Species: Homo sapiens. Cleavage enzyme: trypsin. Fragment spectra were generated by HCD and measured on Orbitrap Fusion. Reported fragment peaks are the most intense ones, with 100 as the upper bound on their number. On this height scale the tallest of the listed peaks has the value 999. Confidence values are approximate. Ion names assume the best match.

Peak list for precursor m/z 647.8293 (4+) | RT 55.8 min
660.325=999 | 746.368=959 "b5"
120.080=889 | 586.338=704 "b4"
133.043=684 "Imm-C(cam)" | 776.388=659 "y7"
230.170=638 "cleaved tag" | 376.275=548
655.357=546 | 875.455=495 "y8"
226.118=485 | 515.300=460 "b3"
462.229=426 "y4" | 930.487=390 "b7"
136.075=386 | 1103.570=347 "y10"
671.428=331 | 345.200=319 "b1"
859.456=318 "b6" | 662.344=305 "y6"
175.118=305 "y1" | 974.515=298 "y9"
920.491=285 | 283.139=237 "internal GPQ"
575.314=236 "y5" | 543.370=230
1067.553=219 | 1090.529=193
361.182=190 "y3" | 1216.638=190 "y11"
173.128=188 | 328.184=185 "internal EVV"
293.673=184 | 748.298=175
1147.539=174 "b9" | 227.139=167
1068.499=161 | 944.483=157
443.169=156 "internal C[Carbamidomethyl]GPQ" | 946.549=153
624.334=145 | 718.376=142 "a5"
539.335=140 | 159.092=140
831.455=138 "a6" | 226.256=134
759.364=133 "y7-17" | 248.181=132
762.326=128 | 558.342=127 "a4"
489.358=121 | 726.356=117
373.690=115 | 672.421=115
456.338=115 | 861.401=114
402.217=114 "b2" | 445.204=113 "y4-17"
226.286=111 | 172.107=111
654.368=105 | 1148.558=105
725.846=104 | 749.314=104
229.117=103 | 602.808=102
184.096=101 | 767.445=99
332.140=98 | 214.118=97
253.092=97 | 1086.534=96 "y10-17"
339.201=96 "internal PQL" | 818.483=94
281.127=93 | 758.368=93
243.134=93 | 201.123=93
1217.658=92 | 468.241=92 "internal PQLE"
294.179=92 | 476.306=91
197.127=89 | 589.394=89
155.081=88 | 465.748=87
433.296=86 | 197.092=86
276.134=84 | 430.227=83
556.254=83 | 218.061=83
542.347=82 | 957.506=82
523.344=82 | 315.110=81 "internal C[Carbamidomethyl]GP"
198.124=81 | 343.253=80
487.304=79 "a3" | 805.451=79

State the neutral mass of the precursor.
That works out to 2587.288 Da: (m/z − 1.00728) × 4.

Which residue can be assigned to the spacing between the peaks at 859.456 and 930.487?
gap=71.031; residue=alanine (A); residue mass=71.037

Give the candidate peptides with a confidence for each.
- [TMT6plex]-N[Deamidated]GLAC[Carbamidomethyl]LAC[Carbamidomethyl]GPQLEVVNSITGER, 99%

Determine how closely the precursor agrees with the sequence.
m/z calculated: 647.8307. Resulting error: -2.2 ppm.